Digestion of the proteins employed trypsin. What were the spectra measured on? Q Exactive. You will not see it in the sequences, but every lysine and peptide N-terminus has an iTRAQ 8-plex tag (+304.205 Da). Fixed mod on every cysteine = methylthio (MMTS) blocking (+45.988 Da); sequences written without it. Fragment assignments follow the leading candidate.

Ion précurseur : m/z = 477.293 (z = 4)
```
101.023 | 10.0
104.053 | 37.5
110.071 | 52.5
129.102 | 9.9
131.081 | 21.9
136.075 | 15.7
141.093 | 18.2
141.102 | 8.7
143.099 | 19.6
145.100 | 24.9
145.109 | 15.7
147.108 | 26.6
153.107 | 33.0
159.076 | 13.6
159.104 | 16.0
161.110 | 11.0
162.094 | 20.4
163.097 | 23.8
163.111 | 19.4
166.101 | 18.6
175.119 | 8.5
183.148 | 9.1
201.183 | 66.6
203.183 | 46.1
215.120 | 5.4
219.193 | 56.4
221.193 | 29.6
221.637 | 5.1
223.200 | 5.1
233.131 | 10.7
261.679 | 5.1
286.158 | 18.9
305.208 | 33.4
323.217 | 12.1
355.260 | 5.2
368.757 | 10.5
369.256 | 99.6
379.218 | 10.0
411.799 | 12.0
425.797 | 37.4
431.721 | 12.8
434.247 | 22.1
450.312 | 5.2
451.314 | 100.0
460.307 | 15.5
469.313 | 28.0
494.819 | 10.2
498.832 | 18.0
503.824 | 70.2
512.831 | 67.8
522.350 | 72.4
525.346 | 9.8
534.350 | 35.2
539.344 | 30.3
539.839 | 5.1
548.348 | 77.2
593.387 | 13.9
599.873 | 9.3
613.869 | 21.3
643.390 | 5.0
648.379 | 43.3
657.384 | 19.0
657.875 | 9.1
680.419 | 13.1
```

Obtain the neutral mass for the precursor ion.
The neutral mass is 1905.143 Da, from (m/z − 1.00728) × 4.

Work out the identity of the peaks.
104.053: imm. M, 131.081: int. SA-CO, 159.076: int. SA, 261.679: y2²⁺, 305.208: intact tag, 369.256: b1²⁺, 425.797: b2²⁺, 451.314: y1, 460.307: b3-H2O²⁺, 469.313: b3²⁺, 503.824: b4-H2O²⁺, 512.831: b4²⁺, 522.350: y2, 539.344: b5-H2O²⁺, 539.839: b5-NH3²⁺, 548.348: b5²⁺, 593.387: y3, 613.869: b6²⁺, 648.379: b7-H2O²⁺, 657.384: b7²⁺, 680.419: y4

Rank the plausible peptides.
KLSSAMSAAK
Match probability: 99%

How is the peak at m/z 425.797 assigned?
m/z 425.797 is assigned as b2²⁺, that is, the first 2 residues (KL), charge 2+.

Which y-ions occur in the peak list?
y1, y2, y3 and y4.

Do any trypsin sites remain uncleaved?
No cut occurred after K1, so the count is 1.